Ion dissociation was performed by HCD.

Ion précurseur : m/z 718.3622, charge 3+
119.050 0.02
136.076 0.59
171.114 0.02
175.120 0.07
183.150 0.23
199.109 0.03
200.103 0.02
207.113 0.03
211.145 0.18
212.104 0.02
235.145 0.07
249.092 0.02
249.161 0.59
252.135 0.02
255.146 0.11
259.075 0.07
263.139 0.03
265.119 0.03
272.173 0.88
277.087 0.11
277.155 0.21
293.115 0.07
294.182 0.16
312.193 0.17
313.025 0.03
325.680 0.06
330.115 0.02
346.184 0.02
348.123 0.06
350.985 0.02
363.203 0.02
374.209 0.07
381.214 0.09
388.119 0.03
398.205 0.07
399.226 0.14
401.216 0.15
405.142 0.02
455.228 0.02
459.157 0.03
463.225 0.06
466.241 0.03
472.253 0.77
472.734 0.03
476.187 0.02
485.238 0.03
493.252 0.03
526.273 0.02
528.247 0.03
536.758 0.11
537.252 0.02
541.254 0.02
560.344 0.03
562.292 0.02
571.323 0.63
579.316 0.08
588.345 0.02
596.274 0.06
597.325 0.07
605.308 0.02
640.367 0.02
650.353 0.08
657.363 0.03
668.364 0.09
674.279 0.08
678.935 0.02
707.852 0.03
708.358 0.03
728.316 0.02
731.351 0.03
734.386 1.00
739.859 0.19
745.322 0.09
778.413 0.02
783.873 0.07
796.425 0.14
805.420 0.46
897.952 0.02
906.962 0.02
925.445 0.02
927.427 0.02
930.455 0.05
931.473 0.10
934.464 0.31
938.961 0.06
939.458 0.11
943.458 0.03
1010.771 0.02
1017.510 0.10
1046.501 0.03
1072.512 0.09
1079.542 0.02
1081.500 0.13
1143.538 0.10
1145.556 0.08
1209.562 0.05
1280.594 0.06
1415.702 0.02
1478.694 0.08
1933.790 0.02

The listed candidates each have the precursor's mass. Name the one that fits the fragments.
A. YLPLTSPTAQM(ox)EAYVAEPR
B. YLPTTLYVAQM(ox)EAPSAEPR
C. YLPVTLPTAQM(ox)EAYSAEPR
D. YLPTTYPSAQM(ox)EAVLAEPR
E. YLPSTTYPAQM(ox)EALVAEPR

It is A, YLPLTSPTAQM(ox)EAYVAEPR.

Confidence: almost certain
What each peak is:
136.076,immonium Y
171.114,int(VA)
175.120,y1
183.150,int(LP-CO)
199.109,int(PT)
200.103,int(AQ)
211.145,int(LP)
235.145,int(YV-CO)
249.092,int(M(ox)E-CO)
249.161,a2
255.146,y2-NH3
259.075,int(M(ox)E-H2O)
263.139,int(YV)
272.173,y2
277.087,int(M(ox)E)
277.155,b2
294.182,int(PLT-H2O)
312.193,int(PLT)
330.115,int(M(ox)EA-H2O)
348.123,int(M(ox)EA)
374.209,b3
398.205,int(PTAQ)
399.226,int(PLTS)
401.216,y3
405.142,int(QM(ox)E)
455.228,y4-NH3
472.253,y4
541.254,y9^2
560.344,a5
571.323,y5
588.345,b5
596.274,y10-H2O^2
597.325,int(PLTSPT)
657.363,b6-H2O
674.279,int(PTAQM(ox)E)
707.852,y13-CH4SO^2
708.358,y13-CH4SO^2 M+1
734.386,y6
739.859,y13^2
805.420,y7
906.962,y17-CH4SO^2
930.455,y17-NH3^2
934.464,y8
938.961,y17^2
939.458,y17^2 M+1
1017.510,y9-CH4SO
1081.500,y9
1145.556,y10-CH4SO
1209.562,y10
1280.594,y11
1478.694,y13